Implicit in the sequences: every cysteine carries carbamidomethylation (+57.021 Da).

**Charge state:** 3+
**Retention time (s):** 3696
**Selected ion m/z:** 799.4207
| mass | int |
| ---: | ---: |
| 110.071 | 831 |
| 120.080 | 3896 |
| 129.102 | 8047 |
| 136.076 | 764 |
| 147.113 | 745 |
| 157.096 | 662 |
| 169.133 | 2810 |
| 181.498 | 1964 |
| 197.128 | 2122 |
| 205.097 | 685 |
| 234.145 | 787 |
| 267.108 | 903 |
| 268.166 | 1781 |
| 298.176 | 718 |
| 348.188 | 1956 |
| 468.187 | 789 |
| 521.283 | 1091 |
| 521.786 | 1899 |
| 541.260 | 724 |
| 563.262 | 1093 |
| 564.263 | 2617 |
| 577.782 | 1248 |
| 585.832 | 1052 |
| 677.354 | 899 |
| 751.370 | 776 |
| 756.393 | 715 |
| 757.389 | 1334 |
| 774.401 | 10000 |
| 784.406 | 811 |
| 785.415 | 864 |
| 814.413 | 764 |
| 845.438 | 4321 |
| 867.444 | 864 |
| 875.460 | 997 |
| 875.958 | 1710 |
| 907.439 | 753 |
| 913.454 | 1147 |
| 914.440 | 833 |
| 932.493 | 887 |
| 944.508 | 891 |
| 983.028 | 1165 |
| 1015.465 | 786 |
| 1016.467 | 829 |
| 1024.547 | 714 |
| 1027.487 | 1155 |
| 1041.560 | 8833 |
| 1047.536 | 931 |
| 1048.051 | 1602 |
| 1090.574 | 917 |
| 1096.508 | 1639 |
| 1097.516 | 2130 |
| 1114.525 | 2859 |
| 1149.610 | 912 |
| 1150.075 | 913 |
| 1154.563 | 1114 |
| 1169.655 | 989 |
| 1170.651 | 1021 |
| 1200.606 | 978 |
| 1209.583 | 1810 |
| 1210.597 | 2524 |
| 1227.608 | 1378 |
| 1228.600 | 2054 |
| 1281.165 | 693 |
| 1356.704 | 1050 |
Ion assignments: y1 +K 147.11, y2 +S 234.15, y3 +N 348.19, y5 +SE 564.26, y6 +L 677.35, y7 +P 774.40, y8 +A 845.44, y9 +V 944.51, y10 +P 1041.56, y10^2 521.28, y11 +K 1169.66, y16^2 875.46, b2 +VG 157.10, b7 784.41, b9 +EN 1027.49, b10 +S 1114.53, b11 +I 1227.61, y7-H2O 756.39, b10-H2O 1096.51, b11-H2O 1209.58, a2 129.10, PV-CO internal 169.13, PV internal 197.13, GF internal 205.10, HE internal 267.11, PVA internal 268.17, PLS internal 298.18, HENS internal 468.19, PLSEN internal 541.26, imm(H) 110.07, imm(F) 120.08, y16^2+i 875.96, b10-H2O+i 1097.52, y11+i 1170.65, b11-H2O+i 1210.60
Leading candidate: VGFETIHENSIKPVAPLSENSK
Posterior probability: 0.99
Mods: none
Calculated mass: 2395.2383 Da
Precursor error: +0.8 ppm
Bonds covered: 15 of 21
Taxon: Toxoplasma gondii
Order taken from the database: V1-G2, F3-I6, E8-N9, S18-E19

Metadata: Species sampled: Toxoplasma gondii ME49. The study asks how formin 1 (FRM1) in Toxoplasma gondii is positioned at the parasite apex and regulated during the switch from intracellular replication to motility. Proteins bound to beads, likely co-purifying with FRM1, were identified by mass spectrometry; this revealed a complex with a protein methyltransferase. The proteins had been digested by trypsin. Source instrument: Orbitrap Eclipse.